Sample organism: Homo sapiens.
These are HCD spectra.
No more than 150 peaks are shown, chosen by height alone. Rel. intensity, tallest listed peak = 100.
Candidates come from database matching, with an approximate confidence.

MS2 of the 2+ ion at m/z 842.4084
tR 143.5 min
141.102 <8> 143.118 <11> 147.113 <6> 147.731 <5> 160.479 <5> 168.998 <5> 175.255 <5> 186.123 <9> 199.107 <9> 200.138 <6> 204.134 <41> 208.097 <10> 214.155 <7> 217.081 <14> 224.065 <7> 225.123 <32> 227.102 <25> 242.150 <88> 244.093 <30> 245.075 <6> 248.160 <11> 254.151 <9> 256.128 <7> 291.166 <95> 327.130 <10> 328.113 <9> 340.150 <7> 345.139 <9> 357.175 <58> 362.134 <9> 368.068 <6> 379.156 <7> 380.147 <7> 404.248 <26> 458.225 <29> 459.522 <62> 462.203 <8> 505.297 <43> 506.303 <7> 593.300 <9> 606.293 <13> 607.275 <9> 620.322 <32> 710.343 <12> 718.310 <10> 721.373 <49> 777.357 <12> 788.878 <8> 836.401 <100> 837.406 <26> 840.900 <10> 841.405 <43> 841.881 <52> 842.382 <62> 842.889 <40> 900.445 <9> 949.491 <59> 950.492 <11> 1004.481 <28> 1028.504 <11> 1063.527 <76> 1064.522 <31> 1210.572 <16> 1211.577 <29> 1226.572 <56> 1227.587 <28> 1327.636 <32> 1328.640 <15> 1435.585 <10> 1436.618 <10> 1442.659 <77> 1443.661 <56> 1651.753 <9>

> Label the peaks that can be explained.
y2: 204.134
y3: 291.166
y4: 404.248
y5: 505.297
y6: 620.322
y7: 721.373
y8: 836.401
y9: 949.491
y10: 1063.527
y12: 1327.636
y13: 1442.659
b2: 242.150
b3: 357.175
b4: 458.225
y2-H2O: 186.123
y14-NH3++: 777.357
b2-NH3: 225.123
b3-NH3: 340.150
b6-NH3: 718.310
a2: 214.155
internal-DT: 217.081
internal-QD: 244.093
internal-QDT-H2O: 327.130
internal-QDT: 345.139
internal-DTY-H2O: 362.134
internal-DTY: 380.147
y5 13C: 506.303
y8 13C: 837.406
y9 13C: 950.492
y10 13C: 1064.522
y12 13C: 1328.640
y13 13C: 1443.661

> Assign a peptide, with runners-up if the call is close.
{"LQDTYNLDTDTISKG": 0.99}

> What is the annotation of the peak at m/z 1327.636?
Ion: y12. m/z: 1327.636. Corresponds to the last 12 residues (TYNLDTDTISKG), charge 1+.

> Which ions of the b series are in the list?
b2, b3 and b4.

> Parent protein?
Prolyl 4-hydroxylase subunit alpha-1 (P4HA1, P13674), residues 137 to 151.

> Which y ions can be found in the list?
y2, y3, y4, y5, y6, y7, y8, y9, y10, y12 and y13.